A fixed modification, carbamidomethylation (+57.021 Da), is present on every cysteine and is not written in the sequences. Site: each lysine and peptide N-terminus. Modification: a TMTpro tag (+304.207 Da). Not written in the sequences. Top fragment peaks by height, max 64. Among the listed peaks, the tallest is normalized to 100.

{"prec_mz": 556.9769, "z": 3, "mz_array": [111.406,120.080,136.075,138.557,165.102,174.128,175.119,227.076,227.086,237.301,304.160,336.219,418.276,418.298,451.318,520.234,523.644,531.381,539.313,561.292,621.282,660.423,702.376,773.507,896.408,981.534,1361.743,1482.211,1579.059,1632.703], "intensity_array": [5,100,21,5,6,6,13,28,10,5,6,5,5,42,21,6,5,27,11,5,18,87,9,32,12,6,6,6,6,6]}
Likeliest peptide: ILEIFQTSEER
Match confidence: confident
Could also be: -
PTMs: only the fixed ones | Calculated mass: 1667.9055 Da | Explained intensity: 66% | Backbone bonds with an ion: 8 of 10 | Residues whose order the peaks leave open: F5-Q6, S8-E9
Ion assignments:
120.080: imm F
175.119: y1
304.160: y2
418.298: b1
520.234: y4
531.381: b2
621.282: y5
660.423: b3
773.507: b4
896.408: y7

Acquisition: Enzyme used for proteolysis: trypsin. MS used: Orbitrap Exploris 480. Fragment m/z values are singly charged equivalents where a charge could be assigned, and as recorded otherwise.